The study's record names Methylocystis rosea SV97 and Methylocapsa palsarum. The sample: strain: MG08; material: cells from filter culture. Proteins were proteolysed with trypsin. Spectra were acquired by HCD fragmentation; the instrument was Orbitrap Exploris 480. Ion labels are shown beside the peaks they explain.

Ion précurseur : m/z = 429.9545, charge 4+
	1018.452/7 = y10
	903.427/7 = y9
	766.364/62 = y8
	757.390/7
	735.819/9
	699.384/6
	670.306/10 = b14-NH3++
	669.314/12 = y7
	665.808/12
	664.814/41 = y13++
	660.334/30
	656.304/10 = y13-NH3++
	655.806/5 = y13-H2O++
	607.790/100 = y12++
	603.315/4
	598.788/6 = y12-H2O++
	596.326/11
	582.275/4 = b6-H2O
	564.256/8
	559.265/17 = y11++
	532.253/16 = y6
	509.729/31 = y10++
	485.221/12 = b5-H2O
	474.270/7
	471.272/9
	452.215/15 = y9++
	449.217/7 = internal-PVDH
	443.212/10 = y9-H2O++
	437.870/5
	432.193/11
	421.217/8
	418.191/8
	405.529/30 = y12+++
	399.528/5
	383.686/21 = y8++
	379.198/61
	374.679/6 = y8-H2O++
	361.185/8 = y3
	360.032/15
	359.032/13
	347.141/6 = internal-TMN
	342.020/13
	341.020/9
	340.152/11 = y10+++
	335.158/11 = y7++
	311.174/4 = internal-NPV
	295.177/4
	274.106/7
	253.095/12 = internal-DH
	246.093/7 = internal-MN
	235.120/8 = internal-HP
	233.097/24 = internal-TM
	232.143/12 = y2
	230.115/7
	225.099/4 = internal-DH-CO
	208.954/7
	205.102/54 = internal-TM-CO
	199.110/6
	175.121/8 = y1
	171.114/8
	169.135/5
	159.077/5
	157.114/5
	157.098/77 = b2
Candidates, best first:
1. GVTMNPVDHPHGGGEGR (99%)
Calculated mass: 1715.7798 Da | Precursor mass error: +5.3 ppm | Cleavages seen: 12 of 16 | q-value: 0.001 | Protein match: Large ribosomal subunit protein uL2 (rplB, A0A1I3YEB9) | Residues: 222-238 | Organism: Methylocapsa palsarum | Observed mass: 1715.789 Da